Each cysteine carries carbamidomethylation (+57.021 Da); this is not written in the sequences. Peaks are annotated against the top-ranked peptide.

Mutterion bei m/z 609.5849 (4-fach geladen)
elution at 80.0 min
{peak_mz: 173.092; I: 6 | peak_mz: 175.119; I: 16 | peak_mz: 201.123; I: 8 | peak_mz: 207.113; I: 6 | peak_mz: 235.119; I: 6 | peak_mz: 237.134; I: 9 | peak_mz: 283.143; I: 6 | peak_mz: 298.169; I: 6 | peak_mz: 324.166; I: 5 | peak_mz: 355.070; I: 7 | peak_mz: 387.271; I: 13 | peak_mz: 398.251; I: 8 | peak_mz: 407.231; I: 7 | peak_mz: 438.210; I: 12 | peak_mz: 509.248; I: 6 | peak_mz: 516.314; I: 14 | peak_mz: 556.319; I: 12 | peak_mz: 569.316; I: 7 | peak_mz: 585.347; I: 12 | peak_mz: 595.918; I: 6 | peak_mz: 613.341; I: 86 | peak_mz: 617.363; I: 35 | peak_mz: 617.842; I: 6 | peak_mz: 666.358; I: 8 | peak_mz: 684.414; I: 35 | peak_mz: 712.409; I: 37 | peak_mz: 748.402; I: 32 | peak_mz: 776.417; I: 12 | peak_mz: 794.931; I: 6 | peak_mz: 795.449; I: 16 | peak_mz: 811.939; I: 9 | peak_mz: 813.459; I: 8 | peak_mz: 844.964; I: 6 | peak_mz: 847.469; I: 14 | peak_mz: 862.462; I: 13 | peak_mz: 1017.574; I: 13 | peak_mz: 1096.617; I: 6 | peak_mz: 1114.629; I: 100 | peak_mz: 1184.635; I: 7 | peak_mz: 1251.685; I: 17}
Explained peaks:
y1 +R	175.12
y3 +VL	387.27
y4 +E	516.31
y5 +T	617.36
y6 +M	748.40
y7 +V	847.47
y9 +GI	1017.57
y10 +P	1114.63
y11 +H	1251.69
y14(2+) +NSV	776.42
y15(2+) +A	811.94
y16(2+) +T	862.46
b3 +RLQ	398.25
b5 +GT	556.32
b6 +G	613.34
b7 +V	712.41
b8 +T	813.46
b8(2+)	407.23
b12	1184.64
b16(2+)	794.93
y10-H2O	1096.62
b6-H2O(2+)	298.17
b8-H2O	795.45
a6	585.35
a7	684.41
int TA	173.09
int VT	201.12
int HP	235.12
int VH	237.13
int SVH	324.17
int NSVH	438.21
Peptide matches:
- RLQGTGVTANSVHPGIVMTEVLR (very high)
Modified residues: none
Elemental formula: C104H179N33O32S
Intensity explained: 91%
Backbone bonds with an ion: 15 of 22
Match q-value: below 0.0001
Precursor neutral mass: 2434.310 Da
Residues whose order the peaks leave open: R1-Q3, G4-T5, N10-V12, G15-I16, V21-L22

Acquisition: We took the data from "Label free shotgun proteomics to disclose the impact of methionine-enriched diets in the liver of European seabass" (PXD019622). Source organism: Dicentrarchus labrax. Experimental condition: material: liver; time: 85 days of feeding. The digestion used trypsin. The peptides were measured on Q Exactive.